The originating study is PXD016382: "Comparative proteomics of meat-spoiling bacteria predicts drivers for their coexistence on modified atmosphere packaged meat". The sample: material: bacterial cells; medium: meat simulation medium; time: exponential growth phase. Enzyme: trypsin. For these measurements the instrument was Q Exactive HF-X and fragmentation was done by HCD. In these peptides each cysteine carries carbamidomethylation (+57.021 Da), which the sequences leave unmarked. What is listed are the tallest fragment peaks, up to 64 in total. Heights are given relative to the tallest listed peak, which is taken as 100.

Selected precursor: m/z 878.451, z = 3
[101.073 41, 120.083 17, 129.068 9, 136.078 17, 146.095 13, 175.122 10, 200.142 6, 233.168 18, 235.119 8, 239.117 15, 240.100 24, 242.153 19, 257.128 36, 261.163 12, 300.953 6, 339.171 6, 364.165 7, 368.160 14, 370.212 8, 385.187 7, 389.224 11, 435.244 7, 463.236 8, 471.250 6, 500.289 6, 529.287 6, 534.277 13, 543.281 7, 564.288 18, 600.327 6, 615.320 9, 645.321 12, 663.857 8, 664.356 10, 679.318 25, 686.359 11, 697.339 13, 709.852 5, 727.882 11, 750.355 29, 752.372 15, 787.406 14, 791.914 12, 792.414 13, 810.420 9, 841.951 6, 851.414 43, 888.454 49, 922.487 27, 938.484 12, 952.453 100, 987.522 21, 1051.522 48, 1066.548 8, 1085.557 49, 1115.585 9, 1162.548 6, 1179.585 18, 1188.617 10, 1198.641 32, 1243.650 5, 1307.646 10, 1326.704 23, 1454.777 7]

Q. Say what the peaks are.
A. 175.122 is y(1), 435.244 is y(3), 564.288 is y(4), 679.318 is y(5), 750.355 is y(6), 952.453 is y(8), 1051.522 is y(9), 1179.585 is y(10), 1307.646 is y(11), 261.163 is b(2), 389.224 is b(3), 922.487 is b(8), 1085.557 is b(9), 543.281 is b(9)++, 1198.641 is b(10), 1326.704 is b(11), 663.857 is b(11)++, 727.882 is b(12)++, 791.914 is b(13)++, 500.289 is y(4)-CH4SO, 615.320 is y(5)-CH4SO, 686.359 is y(6)-CH4SO, 787.406 is y(7)-CH4SO, 888.454 is y(8)-CH4SO, 987.522 is y(9)-CH4SO, 1115.585 is y(10)-CH4SO, 1162.548 is y(10)-NH3, 1243.650 is y(11)-CH4SO, 645.321 is y(11)-H2O++, 534.277 is b(9)-H2O++, 233.168 is a(2), 242.153 is int LQ, 257.128 is int QQ, 364.165 is int PHE, 370.212 is int LQQ, 385.187 is int QQQ, 463.236 is int PHEV, 697.339 is int PHEVAY, 101.073 is Q immonium, 120.083 is F immonium, 136.078 is Y immonium, 664.356 is b(11)++ isotope, 792.414 is b(13)++ isotope

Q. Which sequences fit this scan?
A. FLQPHEVAYLQQQVTTADEM[Oxidation]LR
Estimated confidence: near certain, 99%

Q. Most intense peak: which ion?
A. Peak at m/z 952.453, assigned y(8): the last 8 residues (TTADEMLR), charge 1+.

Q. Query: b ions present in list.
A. b2, b3, b8, b9, b10, b11, b12 and b13.

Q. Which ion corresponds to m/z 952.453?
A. At m/z 952.453 the ion is y(8), which denotes the last 8 residues (TTADEMLR), charge 1+.